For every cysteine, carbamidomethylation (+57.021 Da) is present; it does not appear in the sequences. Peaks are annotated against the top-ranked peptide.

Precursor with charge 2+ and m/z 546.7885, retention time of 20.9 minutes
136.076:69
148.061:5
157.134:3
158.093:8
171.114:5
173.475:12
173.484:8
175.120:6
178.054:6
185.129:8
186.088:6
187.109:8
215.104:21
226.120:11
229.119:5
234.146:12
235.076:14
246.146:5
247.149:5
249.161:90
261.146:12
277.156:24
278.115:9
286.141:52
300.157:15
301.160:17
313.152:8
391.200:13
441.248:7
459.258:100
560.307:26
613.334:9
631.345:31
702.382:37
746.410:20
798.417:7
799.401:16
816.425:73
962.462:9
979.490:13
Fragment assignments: {"234.146": "y2", "459.258": "y4", "560.307": "y5", "631.345": "y6", "702.382": "y7", "816.425": "y8", "979.490": "y9", "277.156": "b2", "391.200": "b3", "441.248": "y4-H2O", "613.334": "y6-H2O", "798.417": "y8-H2O", "799.401": "y8-NH3", "962.462": "y9-NH3", "249.161": "a2", "158.093": "internal NA-CO", "186.088": "internal NA", "226.120": "internal PQ", "278.115": "internal YN", "313.152": "internal PQS", "136.076": "immonium Y"}
Top candidate: LYNAATPQSK
Reliability: 99%
Monoisotopic mass: 1091.5611 Da | Precursor mass error: +1.2 ppm | Share of listed intensity explained: 72% | Bond coverage: 7 of 9 | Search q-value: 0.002 | Source protein: Formate dehydrogenase, alpha subunit, selenocysteine-containing (fdnG-1, Q72EJ1) | Residues: 475-484 | Species: Nitratidesulfovibrio vulgaris | Neutral mass: 1091.562 Da | Residues the ladder does not order: P7-Q8, S9-K10

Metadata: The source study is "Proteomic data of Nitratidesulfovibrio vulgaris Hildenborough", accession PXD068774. The biological material was derived from Nitratidesulfovibrio vulgaris str. Hildenborough. Cell pellets freeze-thaw lysed, deoxycholate, DTT/IAA, in-solution trypsin digestion, BSA spike, C18 ziptip desalting; nanoLC C18 120-min gradient, Orbitrap Fusion positive mode, CID MS2 in ion trap, label-free. Experimental condition: strain: Hildenborough DSM 644; material: whole cell pellet; treatment: no sulfamethoxazole; dose: 0 µM; medium: hydrogen, acetate, sulfate; time: day 31, late stationary phase; extract: tryptic digest of crude extract. Digestion was done with trypsin. Acquired on Orbitrap Fusion with HCD.